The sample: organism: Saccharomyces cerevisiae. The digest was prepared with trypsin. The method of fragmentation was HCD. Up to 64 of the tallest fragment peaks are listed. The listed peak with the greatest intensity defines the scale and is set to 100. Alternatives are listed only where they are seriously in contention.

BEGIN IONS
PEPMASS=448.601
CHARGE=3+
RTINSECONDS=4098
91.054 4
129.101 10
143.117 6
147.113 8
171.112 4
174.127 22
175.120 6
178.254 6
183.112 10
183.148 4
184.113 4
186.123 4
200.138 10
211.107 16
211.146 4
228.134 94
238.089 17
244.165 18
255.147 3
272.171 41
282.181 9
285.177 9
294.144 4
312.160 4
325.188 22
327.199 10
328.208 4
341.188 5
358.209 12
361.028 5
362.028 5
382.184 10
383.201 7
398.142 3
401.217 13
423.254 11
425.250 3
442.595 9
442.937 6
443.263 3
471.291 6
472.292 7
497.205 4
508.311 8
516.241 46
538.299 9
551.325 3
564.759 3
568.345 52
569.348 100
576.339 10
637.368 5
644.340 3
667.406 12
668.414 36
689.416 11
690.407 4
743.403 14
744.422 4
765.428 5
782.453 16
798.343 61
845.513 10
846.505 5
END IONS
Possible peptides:
#1 QTVAVGVIKSVDK	0.80
#2 QVTAVGVIKSVDK	0.10
The peaks leave doubt about the order of one residue pair.
Peak assignments, taking the likeliest candidate: 423.254 = y8 2+ | 689.416 = y6 | 129.101 = y1-H2O | 845.513 = y8 | 576.339 = y5 | 538.299 = b6-H2O | 442.595 = parent-H2O 3+ | 147.113 = y1 | 508.311 = y10 2+ | 637.368 = b7-H2O | 312.160 = b3-NH3